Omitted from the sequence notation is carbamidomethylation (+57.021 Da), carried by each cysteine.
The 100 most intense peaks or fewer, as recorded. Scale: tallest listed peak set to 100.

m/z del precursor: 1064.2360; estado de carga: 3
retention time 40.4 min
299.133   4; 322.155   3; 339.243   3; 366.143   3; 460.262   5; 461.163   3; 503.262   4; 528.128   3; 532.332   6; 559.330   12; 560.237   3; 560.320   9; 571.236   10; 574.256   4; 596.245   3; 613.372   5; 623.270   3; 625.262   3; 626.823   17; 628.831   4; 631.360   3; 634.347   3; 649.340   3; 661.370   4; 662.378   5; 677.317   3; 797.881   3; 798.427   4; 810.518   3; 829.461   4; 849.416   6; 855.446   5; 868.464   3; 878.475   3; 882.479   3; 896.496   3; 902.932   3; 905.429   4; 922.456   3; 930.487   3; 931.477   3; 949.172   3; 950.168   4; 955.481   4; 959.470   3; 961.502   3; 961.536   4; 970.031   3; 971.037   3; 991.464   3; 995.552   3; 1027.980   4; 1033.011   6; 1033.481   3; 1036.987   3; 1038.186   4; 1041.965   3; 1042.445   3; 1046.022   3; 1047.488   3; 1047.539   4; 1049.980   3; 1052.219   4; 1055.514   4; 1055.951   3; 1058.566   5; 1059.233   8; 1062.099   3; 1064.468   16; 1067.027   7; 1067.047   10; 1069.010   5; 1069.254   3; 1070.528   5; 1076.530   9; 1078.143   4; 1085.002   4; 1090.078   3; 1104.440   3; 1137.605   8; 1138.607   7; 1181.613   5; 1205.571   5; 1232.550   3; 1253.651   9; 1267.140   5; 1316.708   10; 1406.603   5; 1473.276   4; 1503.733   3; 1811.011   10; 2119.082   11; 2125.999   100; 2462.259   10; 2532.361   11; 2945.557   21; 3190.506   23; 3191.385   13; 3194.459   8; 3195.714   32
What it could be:
* FVVGGVVATSPIKLPDQTEPASAAGHPFLER - 0.90
Mods: none
Chemical formula: C145H228N38O43
Theoretical neutral mass: 3189.6822 Da
Error: +1.2 ppm
Backbone bonds with an ion: 10 of 30
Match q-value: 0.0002
Protein: 4-deoxy-L-threo-5-hexosulose-uronate ketol-isomerase (kduI, B8H5V5)
Residues: 47-77
Protein's organism: Caulobacter vibrioides
Measured neutral mass: 3189.686 Da
What each peak is:
| m/z | ion |
|---|---|
| 460.262 | b5 |
| 559.330 | b6 |
| 626.823 | y12++ |
| 661.370 | y5 |
| 798.427 | y6 |
| 855.446 | y7 |
| 896.496 | b18-H2O++ |
| 902.932 | y17-H2O++ |
| 949.172 | y28+++ |
| 959.470 | y18-H2O++ |
| 961.502 | b19-NH3++ |
| 970.031 | b19++ |
| 1058.566 | precursor-NH3+++ |
| 1137.605 | y21++ |
| 1267.140 | y24++ |
| 1316.708 | y25++ |
| 2462.259 | y23 |

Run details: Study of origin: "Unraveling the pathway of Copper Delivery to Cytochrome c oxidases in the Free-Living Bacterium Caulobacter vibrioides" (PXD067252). The biological source of the sample is Caulobacter vibrioides NA1000. Recorded for this sample: strain: NA1000; material: whole cells. The sample was digested using trypsin. Spectrometer: timsTOF Pro.